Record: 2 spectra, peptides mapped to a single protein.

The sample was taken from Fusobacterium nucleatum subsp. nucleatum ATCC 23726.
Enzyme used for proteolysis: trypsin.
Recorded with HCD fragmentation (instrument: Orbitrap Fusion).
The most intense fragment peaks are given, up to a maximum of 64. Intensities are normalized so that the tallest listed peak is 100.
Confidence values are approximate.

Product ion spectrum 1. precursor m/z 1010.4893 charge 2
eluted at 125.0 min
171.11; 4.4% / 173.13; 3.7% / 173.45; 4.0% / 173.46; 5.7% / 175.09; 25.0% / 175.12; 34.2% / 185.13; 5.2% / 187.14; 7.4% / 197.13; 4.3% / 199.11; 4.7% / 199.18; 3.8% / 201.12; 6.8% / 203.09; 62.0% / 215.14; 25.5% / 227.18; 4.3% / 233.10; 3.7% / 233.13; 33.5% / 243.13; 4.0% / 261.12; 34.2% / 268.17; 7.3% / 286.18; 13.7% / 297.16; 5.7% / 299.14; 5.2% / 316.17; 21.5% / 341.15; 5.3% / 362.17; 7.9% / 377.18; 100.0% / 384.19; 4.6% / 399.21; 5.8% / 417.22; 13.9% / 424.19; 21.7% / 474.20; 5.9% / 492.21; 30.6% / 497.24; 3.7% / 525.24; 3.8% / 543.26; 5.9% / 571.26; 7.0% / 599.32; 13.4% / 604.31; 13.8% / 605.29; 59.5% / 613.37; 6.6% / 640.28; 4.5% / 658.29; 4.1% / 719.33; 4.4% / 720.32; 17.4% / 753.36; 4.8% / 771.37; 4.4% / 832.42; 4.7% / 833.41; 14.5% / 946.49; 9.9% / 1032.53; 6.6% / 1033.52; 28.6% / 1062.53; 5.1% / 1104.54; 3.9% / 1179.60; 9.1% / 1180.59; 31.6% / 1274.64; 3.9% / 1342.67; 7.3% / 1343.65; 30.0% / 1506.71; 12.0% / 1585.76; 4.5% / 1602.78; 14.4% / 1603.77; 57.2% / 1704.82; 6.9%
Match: MAITPYYFSLIDLN[Deamidated]SDR - 99%
Peak labels: 171.11 [int(TP-CO)], 173.13 [int(SL-CO)], 175.09 [a2], 175.12 [y1], 185.13 [int(AI)], 187.14 [int(IT-CO)], 197.13 [int(IT-H2O)], 199.11 [int(TP)], 199.18 [int(LI-CO)], 201.12 [int(SL)], 203.09 [b2], 215.14 [int(IT)], 227.18 [int(LI)], 233.13 [int(PY-CO)], 261.12 [int(PY)], 268.17 [int(AIT-H2O)], 286.18 [int(AIT)], 316.17 [b3], 362.17 [int(TPY)], 377.18 [y3], 399.21 [b4-H2O], 417.22 [b4], 424.19 [int(PYY)], 474.20 [y4-H2O], 492.21 [y4], 525.24 [int(TPYY)], 571.26 [int(PYYF)], 605.29 [y5], 658.29 [int(PYYFS)], 720.32 [y6], 771.37 [int(PYYFSL)], 833.41 [y7], 946.49 [y8], 1033.52 [y9], 1180.59 [y10], 1343.65 [y11], 1506.71 [y12], 1585.76 [y13-H2O], 1603.77 [y13], 1704.82 [y14]

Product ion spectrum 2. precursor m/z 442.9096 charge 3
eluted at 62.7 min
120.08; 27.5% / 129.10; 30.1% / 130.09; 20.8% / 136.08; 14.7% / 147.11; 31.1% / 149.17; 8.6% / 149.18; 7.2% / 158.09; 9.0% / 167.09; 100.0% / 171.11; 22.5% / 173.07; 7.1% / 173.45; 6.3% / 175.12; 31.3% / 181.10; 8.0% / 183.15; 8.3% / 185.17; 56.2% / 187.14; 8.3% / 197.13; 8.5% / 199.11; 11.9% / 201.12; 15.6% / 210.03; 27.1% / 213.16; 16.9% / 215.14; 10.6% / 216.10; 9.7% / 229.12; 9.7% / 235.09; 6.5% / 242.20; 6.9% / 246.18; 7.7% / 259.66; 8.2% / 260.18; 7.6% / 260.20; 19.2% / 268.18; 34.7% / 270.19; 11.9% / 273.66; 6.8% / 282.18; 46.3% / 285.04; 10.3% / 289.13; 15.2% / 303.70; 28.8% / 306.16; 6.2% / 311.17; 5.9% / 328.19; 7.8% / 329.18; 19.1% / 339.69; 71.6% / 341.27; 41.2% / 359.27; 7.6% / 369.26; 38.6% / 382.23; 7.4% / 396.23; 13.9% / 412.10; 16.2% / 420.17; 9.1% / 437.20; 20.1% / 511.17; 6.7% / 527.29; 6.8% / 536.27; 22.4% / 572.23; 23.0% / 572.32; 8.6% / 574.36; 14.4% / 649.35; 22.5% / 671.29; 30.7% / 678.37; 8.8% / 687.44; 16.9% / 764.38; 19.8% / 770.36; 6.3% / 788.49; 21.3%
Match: RLVH[Carbamidomethyl]DLVMMR - 90%
Peak labels: 158.09 [y1-NH3], 175.12 [y1], 242.20 [a2], 270.19 [b2], 273.66 [b4-NH3^2], 282.18 [b4^2], 289.13 [y2-NH3], 306.16 [y2], 328.19 [int(DLV)], 339.69 [b5^2], 341.27 [a3], 369.26 [b3], 396.23 [b6^2], 420.17 [y3-NH3], 437.20 [y3], 536.27 [y4], 649.35 [y5], 678.37 [b5], 764.38 [y6]

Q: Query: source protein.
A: L-lysine 2,3-aminomutase (kamA, Q8RHX4).

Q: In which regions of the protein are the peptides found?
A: MAITPYYFSLIDLNSDR (59-75), RLVHDLVMMR (276-285).

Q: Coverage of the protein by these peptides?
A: Coverage = 27/425 residues = 6%.